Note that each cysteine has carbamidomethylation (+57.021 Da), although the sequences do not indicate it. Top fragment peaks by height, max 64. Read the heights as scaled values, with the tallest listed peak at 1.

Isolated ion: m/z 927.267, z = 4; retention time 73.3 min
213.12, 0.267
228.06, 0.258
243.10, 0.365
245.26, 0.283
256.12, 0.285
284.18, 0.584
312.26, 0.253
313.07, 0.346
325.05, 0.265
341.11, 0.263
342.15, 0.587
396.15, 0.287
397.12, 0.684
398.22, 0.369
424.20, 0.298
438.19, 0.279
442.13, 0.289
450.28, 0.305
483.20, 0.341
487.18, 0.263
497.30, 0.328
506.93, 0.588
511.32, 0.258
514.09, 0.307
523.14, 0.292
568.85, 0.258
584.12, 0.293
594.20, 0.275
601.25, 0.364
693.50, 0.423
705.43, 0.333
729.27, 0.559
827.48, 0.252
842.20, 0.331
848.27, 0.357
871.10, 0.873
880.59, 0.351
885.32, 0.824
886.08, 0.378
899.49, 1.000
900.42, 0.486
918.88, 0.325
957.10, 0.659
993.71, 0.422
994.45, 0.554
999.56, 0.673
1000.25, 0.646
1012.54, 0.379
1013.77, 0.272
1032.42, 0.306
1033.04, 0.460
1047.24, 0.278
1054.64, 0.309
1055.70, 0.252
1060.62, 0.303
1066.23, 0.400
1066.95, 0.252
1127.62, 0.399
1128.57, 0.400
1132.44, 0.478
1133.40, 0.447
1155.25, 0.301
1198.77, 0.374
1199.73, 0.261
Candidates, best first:
#1 GIGPWTVQNVLMFGLGRPNLFPLADIGLQNAIKR [confident]
PTMs: none
Molecular formula: C171H273N47O43S
Share of listed intensity explained: 31%
Bonds covered: 13 of 33
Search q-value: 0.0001
From protein: Putative DNA-3-methyladenine glycosylase YfjP (yfjP, O31544)
Protein positions: 218-251
Precursor neutral mass: 3705.039 Da
Labelled peaks:
228.06 b3
256.12 b5^2
325.05 b4
487.18 y4
506.93 y9^2
511.32 b5
594.20 b6-18
601.25 y5
729.27 y6
899.49 y8
900.42 y8 13C
1012.54 y9
1032.42 y28^3
1047.24 y19^2
1066.23 y29^3
1066.95 b20-18^2
1127.62 y10
1132.44 y21^2
1198.77 y11
1199.73 y11 13C

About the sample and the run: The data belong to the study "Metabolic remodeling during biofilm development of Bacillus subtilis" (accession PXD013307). The sample under study is from Bacillus subtilis subsp. subtilis NCIB 3610 = ATCC 6051 = DSM 10. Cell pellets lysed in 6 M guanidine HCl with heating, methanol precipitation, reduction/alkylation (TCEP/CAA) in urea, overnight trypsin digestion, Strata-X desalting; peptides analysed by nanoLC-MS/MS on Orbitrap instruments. Conditions of this sample: strain: NCIB 3610; material: pellicle biofilm cells; time: 32 h. Protein cleavage by trypsin. Note that fragmentation was by HCD. Fragment m/z values are accurate only to about 0.5.